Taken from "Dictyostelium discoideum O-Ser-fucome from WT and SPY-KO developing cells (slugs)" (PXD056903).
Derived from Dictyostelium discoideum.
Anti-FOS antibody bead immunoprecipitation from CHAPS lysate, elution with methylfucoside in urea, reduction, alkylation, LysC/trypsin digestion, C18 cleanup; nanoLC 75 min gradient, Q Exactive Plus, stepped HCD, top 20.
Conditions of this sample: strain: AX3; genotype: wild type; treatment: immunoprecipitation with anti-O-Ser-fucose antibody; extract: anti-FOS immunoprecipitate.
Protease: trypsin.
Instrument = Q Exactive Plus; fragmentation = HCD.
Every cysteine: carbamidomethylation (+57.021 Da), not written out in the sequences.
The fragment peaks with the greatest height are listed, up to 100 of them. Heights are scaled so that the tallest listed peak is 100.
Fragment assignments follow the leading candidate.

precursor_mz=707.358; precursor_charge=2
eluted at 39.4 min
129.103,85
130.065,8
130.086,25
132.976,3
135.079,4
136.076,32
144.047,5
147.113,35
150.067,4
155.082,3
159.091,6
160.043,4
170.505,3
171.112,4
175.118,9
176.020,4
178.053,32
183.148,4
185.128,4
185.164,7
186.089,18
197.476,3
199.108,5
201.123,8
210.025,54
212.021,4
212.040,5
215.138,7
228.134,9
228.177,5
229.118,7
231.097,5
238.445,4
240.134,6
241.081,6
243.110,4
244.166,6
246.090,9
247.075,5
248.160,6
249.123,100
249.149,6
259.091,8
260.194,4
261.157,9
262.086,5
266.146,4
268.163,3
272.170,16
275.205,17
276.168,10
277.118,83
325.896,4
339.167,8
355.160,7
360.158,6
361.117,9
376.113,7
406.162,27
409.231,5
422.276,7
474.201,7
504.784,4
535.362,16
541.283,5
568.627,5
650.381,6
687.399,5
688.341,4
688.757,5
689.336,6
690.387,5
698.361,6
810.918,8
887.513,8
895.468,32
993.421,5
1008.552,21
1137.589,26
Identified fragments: 147.113 is y1; 275.205 is y2; 422.276 is y3; 535.362 is y4; 650.381 is y5; 895.468 is y7; 1008.552 is y8; 504.784 is y8++; 1137.589 is y9; 277.118 is b2; 406.162 is b3; 129.103 is y1-H2O; 130.086 is y1-NH3; 249.123 is a2; 698.361 is prec-H2O++; 201.123 is int DL-CO; 228.134 is int LN; 229.118 is int DL; 231.097 is int EE-CO; 241.081 is int EE-H2O; 246.090 is int NM; 247.075 is int MD; 259.091 is int EE; 261.157 is int LF; 276.168 is int FK; 360.158 is int MDL; 361.117 is int NMD; 474.201 is int LNMD
Best candidate: FEELNMDLFKK (99%)
Formula: C65H100N14O19S | Calculated mass: 1412.7010 Da | Matched intensity: 60% | Backbone bonds with an ion: 8 of 10 | Protein match: Luminal-binding protein 2 (bip2, Q8T869) | Position in protein: 330-340 | Protein's organism: Dictyostelium discoideum | Observed mass: 1412.701 Da | Order not shown by the fragments: F1-E2, N5-M6